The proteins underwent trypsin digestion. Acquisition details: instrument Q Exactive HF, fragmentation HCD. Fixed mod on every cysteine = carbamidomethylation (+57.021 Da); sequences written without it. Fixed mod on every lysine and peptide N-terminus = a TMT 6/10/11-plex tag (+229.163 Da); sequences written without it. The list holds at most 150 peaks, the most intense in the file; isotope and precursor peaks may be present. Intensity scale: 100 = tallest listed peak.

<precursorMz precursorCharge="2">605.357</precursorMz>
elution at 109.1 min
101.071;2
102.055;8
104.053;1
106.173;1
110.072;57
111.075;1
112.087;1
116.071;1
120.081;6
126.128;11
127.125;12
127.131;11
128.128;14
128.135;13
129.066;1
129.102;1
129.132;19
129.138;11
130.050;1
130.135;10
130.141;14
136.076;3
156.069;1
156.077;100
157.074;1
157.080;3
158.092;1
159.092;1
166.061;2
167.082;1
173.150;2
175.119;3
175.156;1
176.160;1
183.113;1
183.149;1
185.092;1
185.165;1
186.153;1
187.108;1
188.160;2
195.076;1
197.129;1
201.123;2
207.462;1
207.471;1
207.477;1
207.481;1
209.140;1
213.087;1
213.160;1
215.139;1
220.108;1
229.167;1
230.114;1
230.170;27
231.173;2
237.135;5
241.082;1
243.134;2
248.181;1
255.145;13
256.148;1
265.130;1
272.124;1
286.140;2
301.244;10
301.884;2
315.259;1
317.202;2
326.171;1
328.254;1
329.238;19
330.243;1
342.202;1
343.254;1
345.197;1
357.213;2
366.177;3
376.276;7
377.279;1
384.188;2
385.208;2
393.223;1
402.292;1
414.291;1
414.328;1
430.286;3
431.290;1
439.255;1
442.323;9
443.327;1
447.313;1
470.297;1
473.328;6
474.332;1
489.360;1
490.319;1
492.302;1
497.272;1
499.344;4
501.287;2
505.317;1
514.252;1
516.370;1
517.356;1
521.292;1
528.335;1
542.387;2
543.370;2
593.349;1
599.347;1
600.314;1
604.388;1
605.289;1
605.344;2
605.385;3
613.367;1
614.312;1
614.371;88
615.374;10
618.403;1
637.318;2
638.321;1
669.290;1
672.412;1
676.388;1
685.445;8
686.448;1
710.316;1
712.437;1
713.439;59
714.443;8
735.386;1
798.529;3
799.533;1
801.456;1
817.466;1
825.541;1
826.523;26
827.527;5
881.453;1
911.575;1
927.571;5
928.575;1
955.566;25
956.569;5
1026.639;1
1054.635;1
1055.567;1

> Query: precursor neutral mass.
Using (m/z − 1.00728) × 2, the mass is 1208.699 Da.

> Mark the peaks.
156.077 [y1 +H], 255.145 [y2 +V], 384.188 [y3 +E], 497.272 [y4 +I], 329.238 [b1 +V], 442.323 [b2 +L], 499.344 [b3 +G], 614.371 [b4 +D], 713.439 [b5 +V], 826.523 [b6 +I], 955.566 [b7 +E], 1054.635 [b8 +V], 237.135 [y2-H2O], 366.177 [y3-H2O], 301.244 [a1], 414.328 [a2], 685.445 [a5], 798.529 [a6], 927.571 [a7], 1026.639 [a8], 185.165 [internal VI-CO], 213.160 [internal VI], 215.139 [internal IE-CO], 243.134 [internal IE], 272.124 [internal GDV], 286.140 [internal LGD], 342.202 [internal VIE], 385.208 [internal LGDV], 102.055 [imm. E], 110.072 [imm. H], 230.170 [whole tag], 126.128 [reporter ion], 127.125 [reporter ion], 127.131 [reporter ion], 128.128 [reporter ion], 128.135 [reporter ion], 129.132 [reporter ion], 129.138 [reporter ion], 130.135 [reporter ion], 130.141 [reporter ion], 111.075 [imm. H M+1], 157.080 [y1 M+1], 231.173 [whole tag M+1], 256.148 [y2 M+1], 330.243 [b1 M+1], 443.327 [b2 M+1], 615.374 [b4 M+1], 686.448 [a5 M+1], 714.443 [b5 M+1], 799.533 [a6 M+1], 827.527 [b6 M+1], 928.575 [a7 M+1], 956.569 [b7 M+1]

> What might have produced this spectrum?
* VLGDVIEVH (very strong)